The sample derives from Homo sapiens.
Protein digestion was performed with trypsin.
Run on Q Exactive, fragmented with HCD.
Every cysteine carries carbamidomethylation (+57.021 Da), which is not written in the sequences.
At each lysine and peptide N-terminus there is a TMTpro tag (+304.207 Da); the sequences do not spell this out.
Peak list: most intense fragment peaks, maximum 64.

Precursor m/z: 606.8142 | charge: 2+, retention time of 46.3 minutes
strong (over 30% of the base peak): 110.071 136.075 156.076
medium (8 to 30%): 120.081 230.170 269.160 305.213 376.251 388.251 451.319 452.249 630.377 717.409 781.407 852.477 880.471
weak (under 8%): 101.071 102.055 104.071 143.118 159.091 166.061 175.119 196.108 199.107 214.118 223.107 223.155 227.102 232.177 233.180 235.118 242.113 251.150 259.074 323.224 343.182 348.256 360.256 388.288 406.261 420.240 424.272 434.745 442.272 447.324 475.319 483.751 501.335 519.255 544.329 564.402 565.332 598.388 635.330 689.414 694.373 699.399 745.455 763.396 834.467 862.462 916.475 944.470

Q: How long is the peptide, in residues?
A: Residue count: 7.

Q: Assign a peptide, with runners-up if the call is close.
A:
  M(ox)LESYLH - almost certain, 99%

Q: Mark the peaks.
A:
- 102.055: imm(E)
- 110.071: imm(H)
- 136.075: imm(Y)
- 156.076: y1
- 251.150: y2-H2O
- 269.160: y2
- 305.213: intact tag
- 452.249: b1
- 501.335: b2-CH4SO
- 519.255: y4
- 565.332: b2
- 630.377: b3-CH4SO
- 694.373: b3
- 717.409: b4-CH4SO
- 763.396: b4-H2O
- 781.407: b4
- 880.471: b5-CH4SO
- 916.475: a5
- 944.470: b5

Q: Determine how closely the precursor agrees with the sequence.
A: Referenced to the computed m/z of 606.8163, the error is -3.5 ppm.

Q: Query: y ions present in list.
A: y1, y2 and y4.

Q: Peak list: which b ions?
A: b1, b2, b3, b4 and b5.